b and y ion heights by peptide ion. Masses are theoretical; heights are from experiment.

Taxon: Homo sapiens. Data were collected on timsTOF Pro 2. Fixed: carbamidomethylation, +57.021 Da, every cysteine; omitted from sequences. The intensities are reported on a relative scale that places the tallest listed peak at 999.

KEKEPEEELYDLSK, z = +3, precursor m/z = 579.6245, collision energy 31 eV
234.1448	196	y2
258.1448	186	b2
306.6712	356	b5++
347.2289	219	y3
371.1925	712	b6++
386.2398	155	b3
434.2266	247	y7++
435.7138	557	b7++
462.2558	628	y4
500.2351	686	b8++
515.2824	137	b4
556.7772	297	b9++
563.2692	58	y9++
611.7955	719	y10++
612.3351	211	b5
625.3192	999	y5
695.8223	445	b11++
738.4033	519	y6
740.3643	244	y12++
741.3777	193	b6
752.3643	239	b12++
795.8803	252	b13++
804.8856	450	y13++
867.4458	336	y7
870.4203	214	b7
996.4884	229	y8
999.4630	244	b8
1112.5470	221	b9
1125.5310	117	y9
1222.5837	165	y10
1351.6263	221	y11

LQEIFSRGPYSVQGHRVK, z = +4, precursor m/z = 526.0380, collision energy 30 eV
242.1499	459	b2
371.1925	757	b3
402.2823	358	y3
455.7645	636	y8++
466.2534	545	b8++
537.2961	525	y9++
539.3412	404	y4
596.3115	368	b10++
596.3627	999	y5
614.3333	464	y11++
639.8275	444	b11++
689.3617	313	b12++
692.3839	585	y12++
724.4213	878	y6
735.8998	580	y13++
753.3910	414	b13++
809.4341	474	y14++
823.4897	500	y7
865.9761	732	y15++
910.5217	313	y8
930.4974	363	y16++
994.5267	252	y17++
1073.5851	267	y9
1227.6593	348	y11

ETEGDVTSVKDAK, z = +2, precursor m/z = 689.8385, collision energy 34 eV
231.0975	603	b2
333.1768	999	y3
360.1401	279	b3
461.2718	536	y4
532.1885	246	b5
560.3402	508	y5
647.3723	497	y6
732.3046	385	b7
748.4199	580	y7
819.3367	491	b8
847.4883	642	y8
962.5153	458	y9
1019.5367	346	y10
1148.5793	212	y11
1161.5270	307	b11
1232.5641	290	b12
1249.6271	419	y12

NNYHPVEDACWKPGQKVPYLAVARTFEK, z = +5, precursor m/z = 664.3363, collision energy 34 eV
376.2085	570	y6++
392.1565	604	b3
423.2238	463	y3
461.2613	570	y8++
485.2067	683	b8++
524.2715	451	y4
529.2154	643	b4
599.3350	999	y10++
647.8613	655	y11++
697.3956	485	y12++
725.3365	277	b6
751.4097	327	y6
825.4723	463	y14++
850.4781	367	y7
902.5094	813	y16++
921.5153	508	y8
962.9416	564	b16++
1012.4758	440	b17++
1034.5994	531	y9
1040.4432	457	b9
1197.6626	621	y10

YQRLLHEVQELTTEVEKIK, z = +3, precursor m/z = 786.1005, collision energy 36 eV
470.7536	332	b7++
520.2878	400	b8++
584.3171	914	b9++
595.3373	162	y10++
616.4028	267	y5
648.8384	999	b10++
674.3984	190	b5
705.3804	235	b11++
708.9009	340	y12++
745.4454	356	y6
811.4573	40	b6
841.9516	380	y14++
846.4931	291	y7
920.4836	445	b15++
940.4999	275	b7
947.5408	36	y8
955.0356	368	y16++
985.0049	409	b16++
1049.0524	44	b17++
1060.6249	235	y9
1105.5944	340	b18++
1167.6270	170	b9
1189.6675	190	y10
1317.7261	239	y11

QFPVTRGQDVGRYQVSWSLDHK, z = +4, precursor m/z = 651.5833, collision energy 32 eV
276.1343	303	b2
284.1717	999	y2
300.1610	191	y5++
393.2007	430	y6++
393.7165	584	b7++
399.1987	494	y3
436.7167	501	y7++
472.2554	303	b4
486.2509	726	y8++
599.3148	355	y5
671.3547	284	b12++
709.8624	232	y11++
729.4042	318	b6
738.3731	355	y12++
785.3940	419	y6
786.4257	135	b7
787.9073	423	y13++
816.9157	370	b14++
845.4208	225	y14++
872.4261	438	y7
914.4843	457	b8
937.9608	453	y16++
971.4945	75	y8
1016.0114	370	y17++
1066.5353	266	y18++
1160.5771	284	b20++